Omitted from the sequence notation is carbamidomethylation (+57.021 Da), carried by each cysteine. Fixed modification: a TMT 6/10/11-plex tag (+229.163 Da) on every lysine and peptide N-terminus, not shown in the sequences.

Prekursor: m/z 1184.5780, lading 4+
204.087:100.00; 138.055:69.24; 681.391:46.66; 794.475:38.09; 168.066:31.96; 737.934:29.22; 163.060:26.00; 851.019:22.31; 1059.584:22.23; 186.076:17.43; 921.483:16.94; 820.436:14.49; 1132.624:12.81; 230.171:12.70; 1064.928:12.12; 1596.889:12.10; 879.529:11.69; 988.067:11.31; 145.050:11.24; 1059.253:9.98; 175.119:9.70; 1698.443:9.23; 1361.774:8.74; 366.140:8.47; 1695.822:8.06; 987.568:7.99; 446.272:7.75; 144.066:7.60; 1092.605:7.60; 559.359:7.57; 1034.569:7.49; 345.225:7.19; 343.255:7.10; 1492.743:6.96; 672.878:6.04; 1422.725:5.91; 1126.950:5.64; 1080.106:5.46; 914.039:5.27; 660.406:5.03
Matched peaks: 175.119 is y1 +R | 345.225 is y3 +GL | 446.272 is y4 +T | 559.359 is y5 +L | 660.406 is y6 +T | 820.436 is y7 +C | 921.483 is y8 +T | 1034.569 is y9 +L | 1492.743 is y14 | 343.255 is b1 +L | 1361.774 is b10 | 681.391 is b10(2+) | 737.934 is b11(2+) +L | 794.475 is b12(2+) +L | 851.019 is b13(2+) +L | 879.529 is b14(2+) +G | 987.568 is b16(2+) +SE | 1080.106 is b18(2+) +AN | 672.878 is b10-NH3(2+) | 914.039 is b15-H2O(2+) | 138.055 is HexNAc fragment | 144.066 is HexNAc fragment | 168.066 is HexNAc-2H2O | 186.076 is HexNAc-H2O | 204.087 is HexNAc | 366.140 is HexHexNAc | 1064.928 is Y0(3+) | 1132.624 is Y1(3+) | 1596.889 is Y0(2+) | 230.171 is cleaved tag | 988.067 is b16(2+) M+1
Sequence: LSLHRPALEDLLLGSEAN(+1540.53)LTCTLTGLR at M+2 - 0.90
Mods: an N-glycan of composition HexNAc2Hex7 on N18; Calculated mass: 4732.2824 Da; Share of listed intensity explained: 84%; Bond coverage: 15 of 26; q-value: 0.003; Measured neutral mass: 4734.283 Da (M+2 peak)

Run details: The sample analysed here came from Homo sapiens. Sample details: material: lung tissue; clinical group: never-smoker lung adenocarcinoma without EGFR or ALK alteration; extract: tryptic peptides, high-pH reversed-phase fraction, global proteome; fraction: 1. Proteins were digested with trypsin. Note that the data were acquired on Q Exactive with HCD fragmentation.